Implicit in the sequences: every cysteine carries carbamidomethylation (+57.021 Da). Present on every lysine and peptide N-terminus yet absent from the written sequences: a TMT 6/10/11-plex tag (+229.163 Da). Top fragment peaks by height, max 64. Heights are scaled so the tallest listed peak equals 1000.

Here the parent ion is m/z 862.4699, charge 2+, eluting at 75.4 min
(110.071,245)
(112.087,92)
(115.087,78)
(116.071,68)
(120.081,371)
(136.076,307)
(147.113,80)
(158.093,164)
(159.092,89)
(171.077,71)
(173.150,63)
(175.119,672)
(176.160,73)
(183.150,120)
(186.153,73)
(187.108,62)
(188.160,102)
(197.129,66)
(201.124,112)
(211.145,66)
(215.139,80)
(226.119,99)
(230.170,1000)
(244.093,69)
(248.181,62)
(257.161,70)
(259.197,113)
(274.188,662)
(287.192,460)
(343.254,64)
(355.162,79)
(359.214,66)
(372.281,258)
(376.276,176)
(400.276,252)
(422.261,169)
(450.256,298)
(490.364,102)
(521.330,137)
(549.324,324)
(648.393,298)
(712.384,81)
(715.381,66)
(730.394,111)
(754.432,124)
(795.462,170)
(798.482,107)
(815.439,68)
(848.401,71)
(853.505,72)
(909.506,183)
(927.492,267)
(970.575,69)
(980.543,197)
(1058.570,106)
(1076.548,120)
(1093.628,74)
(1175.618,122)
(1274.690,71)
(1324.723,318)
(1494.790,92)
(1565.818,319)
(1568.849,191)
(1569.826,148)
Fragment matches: 112.087 = R-NH3 immonium | 120.081 = F immonium | 136.076 = Y immonium | 158.093 = y(1)-NH3+ | 175.119 = y(1)+ | 230.170 = whole tag | 257.161 = y(2)-NH3+ | 259.197 = a(1)+ | 274.188 = y(2)+ | 287.192 = b(1)+ | 422.261 = a(2)+ | 450.256 = b(2)+ | 521.330 = a(3)+ | 549.324 = b(3)+ | 648.393 = b(4)+ | 795.462 = b(5)+ | 815.439 = y(7)+ | 909.506 = b(6)+ | 980.543 = b(7)+ | 1076.548 = y(9)+ | 1093.628 = b(8)+ | 1175.618 = y(10)+ | 1274.690 = y(11)+
Call: GYVVFNAIQNDVR
Est. probability: 99%
Modified residues: only the fixed ones; Monoisotopic mass: 1722.9256 Da; Precursor mass error: -0.2 ppm; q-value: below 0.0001; Observed mass: 1722.925 Da; Order taken from the database: Q9-D11

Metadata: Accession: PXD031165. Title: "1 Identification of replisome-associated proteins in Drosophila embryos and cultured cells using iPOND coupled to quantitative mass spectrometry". The sample was prepared from Drosophila melanogaster. Proteins were digested with trypsin. Note that fragmentation was by HCD.